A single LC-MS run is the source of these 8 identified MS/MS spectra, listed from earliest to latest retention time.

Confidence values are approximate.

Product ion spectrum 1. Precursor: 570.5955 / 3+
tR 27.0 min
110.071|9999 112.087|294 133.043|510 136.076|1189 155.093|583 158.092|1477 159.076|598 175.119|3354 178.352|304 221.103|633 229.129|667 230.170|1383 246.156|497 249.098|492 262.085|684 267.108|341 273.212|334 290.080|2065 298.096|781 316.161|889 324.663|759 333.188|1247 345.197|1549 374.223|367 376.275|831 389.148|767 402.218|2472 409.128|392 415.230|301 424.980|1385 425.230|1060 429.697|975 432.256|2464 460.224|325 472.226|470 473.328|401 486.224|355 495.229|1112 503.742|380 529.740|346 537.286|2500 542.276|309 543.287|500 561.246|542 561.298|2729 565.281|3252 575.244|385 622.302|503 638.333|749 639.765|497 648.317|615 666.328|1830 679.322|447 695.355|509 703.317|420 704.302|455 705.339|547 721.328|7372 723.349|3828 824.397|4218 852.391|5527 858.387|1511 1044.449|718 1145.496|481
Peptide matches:
1) [TMT6plex]-DGYTGEHC[Carbamidomethyl]EVSAR - very high
Fragment matches: {"immonium H": 110.071, "immonium R-NH3": 112.087, "immonium C(cam)": 133.043, "immonium Y": 136.076, "y(1)-NH3": 158.092, "int(TG)": 159.076, "y(1)": 175.119, "y(2)-NH3": 229.129, "cleaved tag": 230.170, "y(2)": 246.156, "int(EH-H2O)": 249.098, "int(C[Carbamidomethyl]E-CO)": 262.085, "int(EH)": 267.108, "int(C[Carbamidomethyl]E)": 290.080, "int(HC[Carbamidomethyl])": 298.096, "y(3)-NH3": 316.161, "y(3)": 333.188, "b(1)": 345.197, "a(2)": 374.223, "int(C[Carbamidomethyl]EV)": 389.148, "b(2)": 402.218, "y(4)-NH3": 415.230, "y(7)++": 429.697, "y(4)": 432.256, "b(7)-H2O++": 486.224, "b(7)++": 495.229, "a(3)": 537.286, "y(5)-H2O": 543.287, "y(5)": 561.298, "b(3)": 565.281, "b(8)++": 575.244, "a(4)": 638.333, "b(9)++": 639.765, "b(4)-H2O": 648.317, "b(4)": 666.328, "a(5)": 695.355, "y(6)-H2O": 703.317, "y(6)-NH3": 704.302, "b(5)-H2O": 705.339, "y(6)": 721.328, "b(5)": 723.349, "a(6)": 824.397, "b(6)": 852.391, "y(7)": 858.387, "y(9)": 1044.449, "y(10)": 1145.496}

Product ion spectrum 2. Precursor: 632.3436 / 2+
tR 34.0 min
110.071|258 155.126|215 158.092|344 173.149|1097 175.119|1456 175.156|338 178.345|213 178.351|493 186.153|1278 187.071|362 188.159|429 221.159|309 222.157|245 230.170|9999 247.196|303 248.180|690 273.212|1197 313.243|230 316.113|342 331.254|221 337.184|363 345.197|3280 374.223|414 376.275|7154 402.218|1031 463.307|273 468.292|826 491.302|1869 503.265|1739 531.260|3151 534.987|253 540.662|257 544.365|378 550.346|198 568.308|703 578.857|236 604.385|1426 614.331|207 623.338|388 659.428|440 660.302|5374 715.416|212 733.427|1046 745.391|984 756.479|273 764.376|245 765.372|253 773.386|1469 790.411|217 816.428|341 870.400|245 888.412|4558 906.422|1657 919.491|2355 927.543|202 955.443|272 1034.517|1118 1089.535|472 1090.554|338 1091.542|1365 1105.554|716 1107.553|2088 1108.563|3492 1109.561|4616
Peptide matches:
1) [TMT6plex]-DGEEIDK[TMT6plex] - very high
Fragment matches: {"int(GE)": 187.071, "cleaved tag": 230.170, "int(GEE)": 316.113, "b(1)": 345.197, "a(2)": 374.223, "y(1)": 376.275, "b(2)": 402.218, "y(2)": 491.302, "a(3)": 503.265, "b(3)": 531.260, "y(3)": 604.385, "p-H2O++": 623.338, "b(4)": 660.302, "y(4)-H2O": 715.416, "y(4)": 733.427, "a(5)": 745.391, "b(5)": 773.386, "b(6)-H2O": 870.400, "b(6)": 888.412, "y(6)": 919.491}

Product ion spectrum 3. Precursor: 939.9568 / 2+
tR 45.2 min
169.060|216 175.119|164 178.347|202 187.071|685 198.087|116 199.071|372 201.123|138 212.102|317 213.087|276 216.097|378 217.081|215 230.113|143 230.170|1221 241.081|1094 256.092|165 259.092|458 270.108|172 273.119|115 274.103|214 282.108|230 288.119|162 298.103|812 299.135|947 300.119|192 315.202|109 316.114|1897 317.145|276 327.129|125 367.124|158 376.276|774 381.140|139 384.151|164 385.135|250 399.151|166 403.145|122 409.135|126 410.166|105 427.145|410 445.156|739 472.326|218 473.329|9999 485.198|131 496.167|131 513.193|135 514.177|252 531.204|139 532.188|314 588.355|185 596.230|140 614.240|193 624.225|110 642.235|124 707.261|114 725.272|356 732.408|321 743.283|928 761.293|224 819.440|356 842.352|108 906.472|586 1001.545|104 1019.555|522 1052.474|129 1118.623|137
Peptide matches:
1) [Acetyl]-SEGESQTVLSSGSDPK[TMT6plex] - very high
Fragment matches: {"int(EG-H2O)": 169.060, "int(EG)": 187.071, "int(SQ-H2O)": 198.087, "int(ES-H2O)": 199.071, "int(TV)": 201.123, "int(QT-H2O)": 212.102, "int(DP)": 213.087, "int(SQ)": 216.097, "int(ES)": 217.081, "int(QT)": 230.113, "cleaved tag": 230.170, "b(2)-H2O": 241.081, "int(GES-H2O)": 256.092, "b(2)": 259.092, "int(GES)": 274.103, "int(SDP-H2O)": 282.108, "a(3)": 288.119, "b(3)-H2O": 298.103, "int(SQT-H2O)": 299.135, "int(SDP)": 300.119, "b(3)": 316.114, "int(SQT)": 317.145, "y(1)": 376.276, "int(EGES)": 403.145, "b(4)-H2O": 427.145, "b(4)": 445.156, "y(2)": 473.329, "b(5)-H2O": 514.177, "b(5)": 532.188, "y(3)": 588.355, "b(6)-H2O": 642.235, "y(5)": 732.408, "b(7)-H2O": 743.283, "b(7)": 761.293, "y(6)": 819.440, "b(8)-H2O": 842.352, "y(7)": 906.472, "y(8)-H2O": 1001.545, "y(8)": 1019.555, "y(9)": 1118.623}

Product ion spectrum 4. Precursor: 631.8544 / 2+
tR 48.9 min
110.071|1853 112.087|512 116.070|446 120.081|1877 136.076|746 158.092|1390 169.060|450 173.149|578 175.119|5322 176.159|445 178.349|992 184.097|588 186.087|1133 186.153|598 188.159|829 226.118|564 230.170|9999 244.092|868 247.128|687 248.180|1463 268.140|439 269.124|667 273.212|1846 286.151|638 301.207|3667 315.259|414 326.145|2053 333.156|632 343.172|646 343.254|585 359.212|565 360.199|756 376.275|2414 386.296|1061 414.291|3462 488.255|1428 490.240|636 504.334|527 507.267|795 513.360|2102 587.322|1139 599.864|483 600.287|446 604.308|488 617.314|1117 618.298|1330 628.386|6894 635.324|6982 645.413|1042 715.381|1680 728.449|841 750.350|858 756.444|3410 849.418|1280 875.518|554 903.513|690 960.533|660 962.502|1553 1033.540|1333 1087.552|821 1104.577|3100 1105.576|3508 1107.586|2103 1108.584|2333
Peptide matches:
1) [TMT6plex]-AIVDQFGQR - very high
Fragment matches: {"immonium R-NH3": 112.087, "immonium F": 120.081, "y(1)-NH3": 158.092, "y(1)": 175.119, "int(GQ)": 186.087, "cleaved tag": 230.170, "int(DQ)": 244.092, "a(1)": 273.212, "y(2)-NH3": 286.151, "b(1)": 301.207, "int(QFG)": 333.156, "y(3)-NH3": 343.172, "y(3)": 360.199, "a(2)": 386.296, "b(2)": 414.291, "y(4)-NH3": 490.240, "y(4)": 507.267, "b(3)": 513.360, "y(5)-NH3": 618.298, "b(4)": 628.386, "y(5)": 635.324, "a(5)": 728.449, "y(6)": 750.350, "b(5)": 756.444, "y(7)": 849.418, "a(6)": 875.518, "b(6)": 903.513, "b(7)": 960.533, "y(8)": 962.502}

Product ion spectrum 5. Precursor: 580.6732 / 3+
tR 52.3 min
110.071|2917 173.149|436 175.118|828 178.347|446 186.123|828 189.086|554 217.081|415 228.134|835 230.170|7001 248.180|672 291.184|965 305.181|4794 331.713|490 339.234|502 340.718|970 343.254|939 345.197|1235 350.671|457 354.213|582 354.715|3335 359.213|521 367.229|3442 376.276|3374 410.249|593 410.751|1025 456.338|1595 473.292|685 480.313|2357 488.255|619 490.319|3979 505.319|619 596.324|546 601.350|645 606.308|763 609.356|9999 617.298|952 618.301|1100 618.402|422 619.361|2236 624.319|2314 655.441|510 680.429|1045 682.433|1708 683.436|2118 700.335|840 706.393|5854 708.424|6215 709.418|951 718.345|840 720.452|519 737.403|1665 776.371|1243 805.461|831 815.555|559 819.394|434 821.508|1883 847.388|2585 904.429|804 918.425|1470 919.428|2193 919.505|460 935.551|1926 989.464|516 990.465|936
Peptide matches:
1) [TMT6plex]-HLEVLNVSENK[TMT6plex] - very high
Fragment matches: {"immonium H": 110.071, "int(SE-CO)": 189.086, "int(SE)": 217.081, "int(LN)": 228.134, "cleaved tag": 230.170, "b(3)++": 305.181, "a(1)": 339.234, "b(4)++": 354.715, "b(1)": 367.229, "y(1)": 376.276, "y(2)-NH3": 473.292, "b(2)": 480.313, "y(2)": 490.319, "y(3)-H2O": 601.350, "b(3)": 609.356, "y(3)": 619.361, "a(4)": 680.429, "y(4)": 706.393, "b(4)": 708.424, "y(5)": 805.461, "b(5)": 821.508, "y(6)": 919.505, "b(6)": 935.551}

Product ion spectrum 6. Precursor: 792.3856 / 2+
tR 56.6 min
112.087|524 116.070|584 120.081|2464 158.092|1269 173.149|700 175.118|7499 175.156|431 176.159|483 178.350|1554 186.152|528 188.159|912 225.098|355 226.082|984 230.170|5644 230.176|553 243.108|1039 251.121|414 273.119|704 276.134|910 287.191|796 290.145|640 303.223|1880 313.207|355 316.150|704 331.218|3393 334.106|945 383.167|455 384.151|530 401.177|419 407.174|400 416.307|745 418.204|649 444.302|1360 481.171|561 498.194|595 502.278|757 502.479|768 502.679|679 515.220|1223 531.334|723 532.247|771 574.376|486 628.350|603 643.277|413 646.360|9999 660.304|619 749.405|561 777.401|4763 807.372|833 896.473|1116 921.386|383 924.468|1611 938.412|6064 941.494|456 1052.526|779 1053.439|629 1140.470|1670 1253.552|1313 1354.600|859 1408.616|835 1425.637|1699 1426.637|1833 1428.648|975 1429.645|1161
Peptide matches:
1) [TMT6plex]-TISDMFQNQDR - very high
Fragment matches: {"immonium R-NH3": 112.087, "immonium F": 120.081, "y(1)-NH3": 158.092, "y(1)": 175.118, "cleaved tag": 230.170, "int(QN)": 243.108, "y(2)-NH3": 273.119, "int(FQ)": 276.134, "y(2)": 290.145, "a(1)": 303.223, "int(ISD)": 316.150, "b(1)": 331.218, "int(SDM)": 334.106, "y(3)-NH3": 401.177, "int(MFQ)": 407.174, "a(2)": 416.307, "y(3)": 418.204, "b(2)": 444.302, "int(SDMF)": 481.171, "y(4)-NH3": 515.220, "b(3)": 531.334, "y(4)": 532.247, "b(4)-H2O": 628.350, "y(5)-NH3": 643.277, "b(4)": 646.360, "y(5)": 660.304, "a(5)": 749.405, "b(5)": 777.401, "y(6)": 807.372, "a(6)": 896.473, "y(7)-NH3": 921.386, "b(6)": 924.468, "y(7)": 938.412, "b(7)": 1052.526, "y(8)": 1053.439, "y(9)": 1140.470, "y(10)": 1253.552}

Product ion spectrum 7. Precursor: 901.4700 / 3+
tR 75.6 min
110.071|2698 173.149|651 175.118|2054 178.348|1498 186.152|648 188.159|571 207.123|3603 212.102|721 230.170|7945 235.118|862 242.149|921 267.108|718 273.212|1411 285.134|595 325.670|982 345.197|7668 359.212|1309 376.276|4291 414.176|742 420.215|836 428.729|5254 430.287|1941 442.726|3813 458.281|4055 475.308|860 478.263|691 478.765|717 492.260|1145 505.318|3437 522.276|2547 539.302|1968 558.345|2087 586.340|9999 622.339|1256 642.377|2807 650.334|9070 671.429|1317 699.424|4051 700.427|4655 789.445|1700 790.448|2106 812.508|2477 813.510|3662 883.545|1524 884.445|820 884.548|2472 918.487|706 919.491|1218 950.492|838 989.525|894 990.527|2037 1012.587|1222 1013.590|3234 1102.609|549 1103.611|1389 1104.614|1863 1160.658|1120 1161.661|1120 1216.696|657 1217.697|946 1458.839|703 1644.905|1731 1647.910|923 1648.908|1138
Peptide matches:
1) [TMT6plex]-EYQPHVIVSTTGPNPFTTLTDR - high
Fragment matches: {"immonium H": 110.071, "y(1)": 175.118, "cleaved tag": 230.170, "b(1)": 359.212, "b(5)++": 442.726, "b(6)++": 492.260, "b(2)": 522.276, "a(3)": 622.339, "b(3)": 650.334, "b(5)": 884.445, "y(8)": 950.492}

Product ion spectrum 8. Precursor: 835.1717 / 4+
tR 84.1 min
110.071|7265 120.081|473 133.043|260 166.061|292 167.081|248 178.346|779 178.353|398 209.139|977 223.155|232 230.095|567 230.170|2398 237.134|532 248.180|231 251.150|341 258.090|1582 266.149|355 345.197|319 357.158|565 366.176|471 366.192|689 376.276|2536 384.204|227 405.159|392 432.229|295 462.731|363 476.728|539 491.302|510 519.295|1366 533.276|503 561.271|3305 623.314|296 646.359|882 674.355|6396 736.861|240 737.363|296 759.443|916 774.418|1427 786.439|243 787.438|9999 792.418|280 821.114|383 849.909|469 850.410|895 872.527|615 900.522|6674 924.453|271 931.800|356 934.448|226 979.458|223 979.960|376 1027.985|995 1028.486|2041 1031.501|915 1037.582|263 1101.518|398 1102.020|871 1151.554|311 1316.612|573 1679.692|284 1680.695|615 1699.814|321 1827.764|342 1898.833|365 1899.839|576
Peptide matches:
1) [TMT6plex]-DSELLIHVFPC[Carbamidomethyl]VPERPGMPC[Carbamidomethyl]PGEDK[TMT6plex] - very high
Fragment matches: {"immonium H": 110.071, "immonium F": 120.081, "immonium C(cam)": 133.043, "int(HV-CO)": 209.139, "int(IH-CO)": 223.155, "int(PC[Carbamidomethyl]-CO)": 230.095, "cleaved tag": 230.170, "int(HV)": 237.134, "int(IH)": 251.150, "int(PC[Carbamidomethyl])": 258.090, "b(1)": 345.197, "int(PC[Carbamidomethyl]V)": 357.158, "y(1)": 376.276, "int(HVF)": 384.204, "int(FPC[Carbamidomethyl])": 405.159, "b(2)": 432.229, "y(2)": 491.302, "b(7)++": 519.295, "a(3)": 533.276, "b(3)": 561.271, "a(4)": 646.359, "b(4)": 674.355, "y(11)++": 736.861, "y(11)++ 13C": 737.363, "a(5)": 759.443, "y(5)": 774.418, "b(5)": 787.438, "y(13)++": 849.909, "y(13)++ 13C": 850.410, "a(6)": 872.527, "b(6)": 900.522, "y(6)": 934.448, "y(15)++": 979.458, "y(15)++ 13C": 979.960, "y(16)++": 1027.985, "y(16)++ 13C": 1028.486, "y(7)": 1031.501, "b(7)": 1037.582, "y(17)++": 1101.518, "y(17)++ 13C": 1102.020, "y(10)": 1316.612}

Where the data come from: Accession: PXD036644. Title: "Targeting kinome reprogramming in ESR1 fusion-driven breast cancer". The study's record names Homo sapiens and Mus musculus. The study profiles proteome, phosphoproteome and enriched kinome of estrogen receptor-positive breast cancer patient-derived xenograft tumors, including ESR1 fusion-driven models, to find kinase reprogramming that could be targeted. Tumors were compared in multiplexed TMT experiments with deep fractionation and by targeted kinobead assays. Recorded for this sample: material: patient-derived xenograft tumor; clinical group: ER-positive breast cancer; fraction: 04. enzyme=trypsin. The fragmentation method was HCD, and the measurements were made on LTQ Orbitrap.